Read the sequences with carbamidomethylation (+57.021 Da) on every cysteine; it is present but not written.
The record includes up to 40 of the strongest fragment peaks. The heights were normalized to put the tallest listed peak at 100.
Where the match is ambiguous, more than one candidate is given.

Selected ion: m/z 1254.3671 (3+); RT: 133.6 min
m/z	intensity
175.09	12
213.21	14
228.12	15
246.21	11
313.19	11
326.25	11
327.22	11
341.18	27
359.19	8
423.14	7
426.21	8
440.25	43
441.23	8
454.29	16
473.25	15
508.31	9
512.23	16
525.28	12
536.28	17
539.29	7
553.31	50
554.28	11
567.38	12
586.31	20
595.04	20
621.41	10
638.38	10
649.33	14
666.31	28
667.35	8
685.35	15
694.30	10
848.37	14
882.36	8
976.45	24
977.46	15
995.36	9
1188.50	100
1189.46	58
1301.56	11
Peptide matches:
1. VLINLLPNTAQTVGIINSELLDQLPDGAYVLNLAR	0.90
Modified residues: none | Molecular formula: C169H282N44O52 | Precursor error: +0.5 ppm | Intensity explained: 81% | Bonds covered: 15 of 34 | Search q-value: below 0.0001 | Order not fixed by the main ion series: V1-L2, P7-Q23, P25-D26, G27-A28
Fragment matches:
ion	m/z
y1	175.09
b2	213.21
y2-H2O	228.12
y2	246.21
b3	326.25
y3-H2O	341.18
y3	359.19
b4-NH3	423.14
b4	440.25
b4 iso1	441.23
y4	473.25
a5 or b10^2	525.28
b5-NH3	536.28
b5	553.31
b5 iso1	554.28
y5	586.31
y11^2	595.04
a6	638.38
b6-NH3	649.33
b6	666.31
y6	685.35
y7	848.37
y9	976.45
y9 iso1	977.46
y11	1188.50
y11 iso1	1189.46
y12	1301.56

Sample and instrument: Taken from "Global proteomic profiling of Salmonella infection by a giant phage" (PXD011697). The sample material stems from Salmonella phage SPN3US. Conditions of this sample: material: cells; medium: M9CA medium with glucose. The proteins underwent trypsin digestion. Data acquired on Orbitrap Fusion Lumos. Fragments were measured at unit resolution, so match them within 0.5 m/z.